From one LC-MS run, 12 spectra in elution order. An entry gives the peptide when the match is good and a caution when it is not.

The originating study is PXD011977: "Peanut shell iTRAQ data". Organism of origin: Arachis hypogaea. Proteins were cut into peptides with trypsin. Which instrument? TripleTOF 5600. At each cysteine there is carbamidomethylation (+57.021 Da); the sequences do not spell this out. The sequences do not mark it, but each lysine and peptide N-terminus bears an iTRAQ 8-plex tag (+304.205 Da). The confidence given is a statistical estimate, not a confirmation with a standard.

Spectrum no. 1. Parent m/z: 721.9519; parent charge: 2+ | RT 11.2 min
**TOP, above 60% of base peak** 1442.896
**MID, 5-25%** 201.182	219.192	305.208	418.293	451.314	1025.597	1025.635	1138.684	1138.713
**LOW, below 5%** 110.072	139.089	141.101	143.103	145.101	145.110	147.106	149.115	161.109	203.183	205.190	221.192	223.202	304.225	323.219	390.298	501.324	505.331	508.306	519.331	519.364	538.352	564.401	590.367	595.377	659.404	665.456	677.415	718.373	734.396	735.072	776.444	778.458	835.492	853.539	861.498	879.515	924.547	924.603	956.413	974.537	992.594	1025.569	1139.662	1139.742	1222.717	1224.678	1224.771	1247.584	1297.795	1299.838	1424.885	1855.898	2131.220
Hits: {"ITASTTIK": "90%"}
Mods: only the fixed ones | Error: -5.1 ppm | Intensity explained: 50% | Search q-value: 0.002
Annotated peaks:
precursor	1442.896
b_1	418.293
y_1	451.314
y_7	1025.597
y_5	853.539
b_7	992.594
a_1	390.298
y_2	564.401
b_2-H2O	501.324
b_6-H2O	861.498
b_4	677.415
y_3	665.456
b_5	778.458
b_4-H2O	659.404
b_6	879.515

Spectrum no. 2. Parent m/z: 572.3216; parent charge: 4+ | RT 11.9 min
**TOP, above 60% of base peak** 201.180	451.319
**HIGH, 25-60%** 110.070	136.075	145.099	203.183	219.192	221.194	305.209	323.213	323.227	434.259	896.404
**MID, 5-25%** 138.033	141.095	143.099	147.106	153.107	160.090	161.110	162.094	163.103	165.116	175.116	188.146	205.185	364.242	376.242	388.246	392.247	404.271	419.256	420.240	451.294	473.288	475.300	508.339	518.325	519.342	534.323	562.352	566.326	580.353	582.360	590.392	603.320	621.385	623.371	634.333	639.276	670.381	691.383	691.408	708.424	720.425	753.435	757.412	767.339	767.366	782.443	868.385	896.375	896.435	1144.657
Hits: {"NPKANGDVTSNEK": "65%"}
Annotated peaks:
y_1	451.319
y_2	580.353
b_1	419.256
y_2-H2O	562.352
b_9^2	753.435
y_9^2	634.333

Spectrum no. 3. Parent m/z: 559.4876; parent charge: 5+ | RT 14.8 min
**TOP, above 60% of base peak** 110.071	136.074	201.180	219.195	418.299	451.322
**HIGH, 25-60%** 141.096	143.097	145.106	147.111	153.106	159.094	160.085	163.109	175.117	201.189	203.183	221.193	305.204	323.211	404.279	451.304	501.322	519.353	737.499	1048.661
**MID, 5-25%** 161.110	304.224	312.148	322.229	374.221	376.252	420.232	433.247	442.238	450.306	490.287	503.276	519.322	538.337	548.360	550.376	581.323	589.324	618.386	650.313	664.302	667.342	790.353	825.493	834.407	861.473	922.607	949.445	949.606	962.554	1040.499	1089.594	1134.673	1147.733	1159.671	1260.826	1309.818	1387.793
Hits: not identified

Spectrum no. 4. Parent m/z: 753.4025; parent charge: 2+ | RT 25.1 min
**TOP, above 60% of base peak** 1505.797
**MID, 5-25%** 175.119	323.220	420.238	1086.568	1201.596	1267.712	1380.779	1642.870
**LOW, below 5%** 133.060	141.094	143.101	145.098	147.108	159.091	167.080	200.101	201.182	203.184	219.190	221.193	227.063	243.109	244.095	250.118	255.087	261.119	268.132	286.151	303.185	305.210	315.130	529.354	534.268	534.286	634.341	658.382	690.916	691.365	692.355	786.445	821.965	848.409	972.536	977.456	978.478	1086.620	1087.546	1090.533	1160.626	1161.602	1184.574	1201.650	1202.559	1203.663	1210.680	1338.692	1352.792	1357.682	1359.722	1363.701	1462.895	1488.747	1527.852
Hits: {"DNWQELIQR": "99%"}
Mods: only the fixed ones | Error: -2.4 ppm | Intensity explained: 48% | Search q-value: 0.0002
Annotated peaks:
precursor	1505.797
b_1	420.238
y_8	1086.568
y_1	175.119
b_5	977.456
y_4	529.354
y_6	786.445
b_4	848.409
b_2	534.286
y_2-NH3	286.151
intact tag	305.210
Imm-W	159.091
a_3	692.355
y_7	972.536
y_5	658.382
b_6	1090.533

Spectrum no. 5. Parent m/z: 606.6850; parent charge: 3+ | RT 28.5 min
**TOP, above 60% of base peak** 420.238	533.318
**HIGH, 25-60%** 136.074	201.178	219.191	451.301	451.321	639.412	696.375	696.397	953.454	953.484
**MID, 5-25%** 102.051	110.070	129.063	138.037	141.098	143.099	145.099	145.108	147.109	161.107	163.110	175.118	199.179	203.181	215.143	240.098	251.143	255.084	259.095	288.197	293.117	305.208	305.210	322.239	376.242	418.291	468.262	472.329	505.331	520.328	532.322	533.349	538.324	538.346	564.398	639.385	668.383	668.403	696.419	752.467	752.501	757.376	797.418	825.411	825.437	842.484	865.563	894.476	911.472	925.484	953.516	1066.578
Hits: {"DLYEQIITSK": "99%"}
Mods: only the fixed ones | Error: -3.5 ppm | Intensity explained: 41% | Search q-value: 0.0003
Annotated peaks:
b_1	420.238
b_2	533.318
b_5	953.484
Imm-Y	136.074
y_1	451.321
b_3	696.397
y_2	538.346
b_4	825.437
a_2	505.331
a_3	668.383
b_6	1066.578
a_5	925.484
y_4	752.467
intact tag	305.210
y_5	865.563

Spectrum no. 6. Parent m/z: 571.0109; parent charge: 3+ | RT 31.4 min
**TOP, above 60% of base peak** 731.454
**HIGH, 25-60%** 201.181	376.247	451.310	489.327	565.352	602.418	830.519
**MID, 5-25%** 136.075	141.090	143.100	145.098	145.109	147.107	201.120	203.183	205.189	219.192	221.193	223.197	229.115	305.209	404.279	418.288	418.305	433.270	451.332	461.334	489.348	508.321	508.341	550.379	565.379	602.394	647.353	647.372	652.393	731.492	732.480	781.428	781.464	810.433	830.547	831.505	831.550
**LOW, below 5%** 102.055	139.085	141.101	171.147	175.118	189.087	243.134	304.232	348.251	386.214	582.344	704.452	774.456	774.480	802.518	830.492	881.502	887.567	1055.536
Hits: no peptide assigned

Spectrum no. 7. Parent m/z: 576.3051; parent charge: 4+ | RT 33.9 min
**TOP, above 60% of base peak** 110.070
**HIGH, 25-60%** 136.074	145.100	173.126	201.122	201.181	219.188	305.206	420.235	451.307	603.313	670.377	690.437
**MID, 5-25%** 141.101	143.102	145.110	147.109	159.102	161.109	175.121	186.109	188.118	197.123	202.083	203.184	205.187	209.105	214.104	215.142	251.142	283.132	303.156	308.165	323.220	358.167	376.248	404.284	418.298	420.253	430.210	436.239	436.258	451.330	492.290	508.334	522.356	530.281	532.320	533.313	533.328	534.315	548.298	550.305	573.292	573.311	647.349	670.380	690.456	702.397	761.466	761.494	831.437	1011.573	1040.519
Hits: {"DIHIIDMDTIEVSNLNR": "99%"}
Mods: only the fixed ones | Error: -1.2 ppm | Intensity explained: 21% | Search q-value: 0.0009
Annotated peaks:
Imm-H	110.070
b_1	420.235
y_5	603.313
b_6	1011.573
b_2	533.328
y_6	702.397
y_1	175.121
b_3	670.380
y_7	831.437

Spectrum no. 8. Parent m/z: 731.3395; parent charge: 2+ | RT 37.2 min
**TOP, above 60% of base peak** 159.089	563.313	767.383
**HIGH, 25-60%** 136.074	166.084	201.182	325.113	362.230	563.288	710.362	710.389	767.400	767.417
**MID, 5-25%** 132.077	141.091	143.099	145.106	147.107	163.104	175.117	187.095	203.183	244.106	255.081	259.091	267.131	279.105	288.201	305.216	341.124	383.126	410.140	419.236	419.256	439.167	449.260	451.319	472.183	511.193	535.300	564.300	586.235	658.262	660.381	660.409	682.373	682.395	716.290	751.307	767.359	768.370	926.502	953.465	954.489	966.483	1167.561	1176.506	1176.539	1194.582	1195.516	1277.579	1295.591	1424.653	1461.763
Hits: unknown

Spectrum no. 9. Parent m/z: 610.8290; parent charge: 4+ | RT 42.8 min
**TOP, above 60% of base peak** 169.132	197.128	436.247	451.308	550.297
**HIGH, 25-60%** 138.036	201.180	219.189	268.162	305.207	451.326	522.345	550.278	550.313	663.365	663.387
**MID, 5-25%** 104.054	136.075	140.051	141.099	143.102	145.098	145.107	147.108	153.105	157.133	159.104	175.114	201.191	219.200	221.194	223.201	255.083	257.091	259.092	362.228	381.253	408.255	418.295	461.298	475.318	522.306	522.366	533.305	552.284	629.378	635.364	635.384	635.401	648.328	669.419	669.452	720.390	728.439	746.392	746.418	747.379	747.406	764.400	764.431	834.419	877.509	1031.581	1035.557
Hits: no confident match

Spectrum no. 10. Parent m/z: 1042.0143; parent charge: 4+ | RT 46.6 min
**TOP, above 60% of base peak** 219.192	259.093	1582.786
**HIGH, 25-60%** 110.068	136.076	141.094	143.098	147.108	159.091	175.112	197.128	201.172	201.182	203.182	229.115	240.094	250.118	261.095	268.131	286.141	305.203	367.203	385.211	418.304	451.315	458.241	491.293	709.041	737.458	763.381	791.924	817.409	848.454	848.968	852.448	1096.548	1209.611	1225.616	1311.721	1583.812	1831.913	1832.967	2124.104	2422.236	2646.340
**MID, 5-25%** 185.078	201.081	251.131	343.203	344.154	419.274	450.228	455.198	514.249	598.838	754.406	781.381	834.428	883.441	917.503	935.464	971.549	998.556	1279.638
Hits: {"KWTGDDVGDLHYQYYPVVPSTVEQEMAEATGA": "90%"}
Mods: only the fixed ones | Error: +0.8 ppm | Intensity explained: 20% | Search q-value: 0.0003
Annotated peaks:
b_9^2	791.924
b_13	2124.104
b_17	2646.340
Imm-Y	136.076
b_10^2	848.454
b_6	1311.721
Imm-W	159.091
b_11	1832.967
b_15^2	1225.616
b_15^3	817.409
b_5^2	598.838

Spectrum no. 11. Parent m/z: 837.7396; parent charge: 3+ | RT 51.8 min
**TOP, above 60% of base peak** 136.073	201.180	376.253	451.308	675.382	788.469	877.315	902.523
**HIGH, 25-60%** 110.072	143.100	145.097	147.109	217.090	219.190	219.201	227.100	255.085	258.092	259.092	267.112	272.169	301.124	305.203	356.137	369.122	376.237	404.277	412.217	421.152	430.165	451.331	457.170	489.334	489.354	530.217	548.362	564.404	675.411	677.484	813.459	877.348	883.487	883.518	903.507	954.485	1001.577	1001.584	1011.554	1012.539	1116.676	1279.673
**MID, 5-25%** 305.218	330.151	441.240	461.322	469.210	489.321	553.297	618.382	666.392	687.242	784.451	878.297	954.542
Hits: no peptide assigned

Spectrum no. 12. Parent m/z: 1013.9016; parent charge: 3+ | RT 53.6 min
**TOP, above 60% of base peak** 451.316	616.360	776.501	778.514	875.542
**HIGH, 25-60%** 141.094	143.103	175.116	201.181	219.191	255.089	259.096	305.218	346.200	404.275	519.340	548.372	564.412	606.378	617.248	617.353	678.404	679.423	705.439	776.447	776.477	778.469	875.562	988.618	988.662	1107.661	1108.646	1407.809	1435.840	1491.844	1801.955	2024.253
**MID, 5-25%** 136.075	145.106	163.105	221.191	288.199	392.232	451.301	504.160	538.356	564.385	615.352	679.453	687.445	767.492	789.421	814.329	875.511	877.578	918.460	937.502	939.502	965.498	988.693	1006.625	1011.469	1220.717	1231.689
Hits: unidentified